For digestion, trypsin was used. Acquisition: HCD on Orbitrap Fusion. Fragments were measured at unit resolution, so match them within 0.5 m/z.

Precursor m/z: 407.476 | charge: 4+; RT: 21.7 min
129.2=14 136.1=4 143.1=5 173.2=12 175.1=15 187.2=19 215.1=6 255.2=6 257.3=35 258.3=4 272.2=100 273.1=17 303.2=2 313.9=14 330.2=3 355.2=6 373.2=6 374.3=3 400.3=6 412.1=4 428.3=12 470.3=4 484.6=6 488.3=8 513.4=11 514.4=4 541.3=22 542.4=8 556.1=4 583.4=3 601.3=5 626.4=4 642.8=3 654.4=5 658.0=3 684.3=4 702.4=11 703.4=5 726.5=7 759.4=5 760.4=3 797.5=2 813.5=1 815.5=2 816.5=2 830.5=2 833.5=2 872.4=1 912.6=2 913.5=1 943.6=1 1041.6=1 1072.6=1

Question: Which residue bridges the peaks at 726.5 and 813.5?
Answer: The residue mass of serine (S) is 87.0, which matches the gap of 87.0.

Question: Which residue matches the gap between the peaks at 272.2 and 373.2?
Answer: Spacing 101.0 -> threonine (T), residue mass 101.0.

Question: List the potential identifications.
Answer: GQLTNIVSPTAATTPR, secure

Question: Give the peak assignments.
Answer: 175.1: y1, 187.2: y3^2, 255.2: y2-NH3, 272.2: y2, 355.2: y3-H2O, 373.2: y3, 400.3: b4, 726.5: b7, 813.5: b8

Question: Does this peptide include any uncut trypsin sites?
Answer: No.